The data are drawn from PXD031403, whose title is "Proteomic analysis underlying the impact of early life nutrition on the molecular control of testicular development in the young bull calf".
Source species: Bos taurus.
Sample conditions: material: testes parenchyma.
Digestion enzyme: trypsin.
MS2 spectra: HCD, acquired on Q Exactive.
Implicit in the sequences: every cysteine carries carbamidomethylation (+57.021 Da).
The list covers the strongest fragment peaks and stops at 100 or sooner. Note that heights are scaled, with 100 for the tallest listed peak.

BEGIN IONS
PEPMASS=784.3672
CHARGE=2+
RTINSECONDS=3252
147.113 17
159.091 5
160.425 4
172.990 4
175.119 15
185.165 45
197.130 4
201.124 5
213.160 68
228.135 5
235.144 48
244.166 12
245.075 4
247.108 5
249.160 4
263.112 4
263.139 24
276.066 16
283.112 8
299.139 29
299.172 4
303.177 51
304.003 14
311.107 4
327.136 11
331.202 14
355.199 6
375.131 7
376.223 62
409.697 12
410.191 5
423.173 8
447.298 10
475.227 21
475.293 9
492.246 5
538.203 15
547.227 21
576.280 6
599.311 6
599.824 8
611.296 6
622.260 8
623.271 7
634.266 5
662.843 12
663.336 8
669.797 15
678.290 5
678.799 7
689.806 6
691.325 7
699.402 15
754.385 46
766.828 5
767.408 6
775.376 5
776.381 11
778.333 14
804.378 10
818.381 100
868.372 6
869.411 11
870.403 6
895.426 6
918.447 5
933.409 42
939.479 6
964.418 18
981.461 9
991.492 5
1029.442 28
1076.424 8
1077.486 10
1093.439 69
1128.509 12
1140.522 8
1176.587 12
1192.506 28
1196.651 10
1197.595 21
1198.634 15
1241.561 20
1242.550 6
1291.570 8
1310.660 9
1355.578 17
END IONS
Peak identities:
175.119 y1
185.165 a2
197.130 internal PV
213.160 b2
235.144 internal VY-CO
263.139 internal VY
276.066 internal CD
303.177 y2
375.131 internal VCD
376.223 b3
409.697 y7++
423.173 internal YVC
447.298 a4
475.227 y4
475.293 b4
547.227 y9++
622.260 y5
678.290 y11++
754.385 y7-CH4SO
818.381 y7
869.411 y8-CH4SO
933.409 y8
1029.442 y9-CH4SO
1076.424 y9-NH3
1093.439 y9
1128.509 y10-CH4SO
1192.506 y10
1291.570 y11-CH4SO
1355.578 y11
Candidate: LVYVCDPVM(ox)GDQR [99%]
Mods: oxidation on M9 | Formula: C66H106N18O22S2 | Calculated monoisotopic mass: 1566.7170 Da | Intensity explained: 61% | Protein: Pyridoxal kinase (PDXK, Q0II59) | Location: 108-120 | Organism: Bos taurus | Measured neutral mass: 1566.720 Da | Residues the ladder does not order: L1-V2, P7-V8, G10-D11